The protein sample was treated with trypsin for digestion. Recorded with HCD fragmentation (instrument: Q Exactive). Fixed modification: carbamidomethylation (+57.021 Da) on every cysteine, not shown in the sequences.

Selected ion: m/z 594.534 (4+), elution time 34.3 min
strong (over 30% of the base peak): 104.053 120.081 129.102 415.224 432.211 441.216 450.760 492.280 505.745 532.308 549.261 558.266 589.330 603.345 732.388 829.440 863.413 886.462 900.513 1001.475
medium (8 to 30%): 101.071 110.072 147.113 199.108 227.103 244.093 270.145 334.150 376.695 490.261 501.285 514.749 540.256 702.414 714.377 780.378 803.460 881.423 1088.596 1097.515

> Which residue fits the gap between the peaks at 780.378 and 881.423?
Observed 101.045, residue mass 101.048, matched to threonine (T).

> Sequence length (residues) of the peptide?
22 residues.

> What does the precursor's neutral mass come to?
Taking the proton mass 1.00728 off the m/z and then multiplying by 4 gives 2374.107 Da.

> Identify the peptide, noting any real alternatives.
HFHGTSLTFSMQDGPEAGQTVK 99%

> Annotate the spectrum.
147.113,y1
532.308,y5
603.345,y6
732.388,y7
829.440,y8
415.224,y8++
886.462,y9
334.150,b6++
780.378,b7
881.423,b8
441.216,b8++
514.749,b9++
558.266,b10++
129.102,y1-H2O
714.377,y7-H2O
863.413,b8-H2O
432.211,b8-H2O++
505.745,b9-H2O++
1097.515,b10-H2O
549.261,b10-H2O++
199.108,internal PE-CO
227.103,internal PE
244.093,internal QD
101.071,imm. Q
104.053,imm. M
110.072,imm. H
120.081,imm. F

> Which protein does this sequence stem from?
Bis(5'-adenosyl)-triphosphatase (FHIT, P49789), residues 72 to 93.

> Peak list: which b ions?
b6, b7, b8, b9 and b10.

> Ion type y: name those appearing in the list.
y1, y5, y6, y7, y8 and y9.

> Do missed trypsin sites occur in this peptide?
It has none.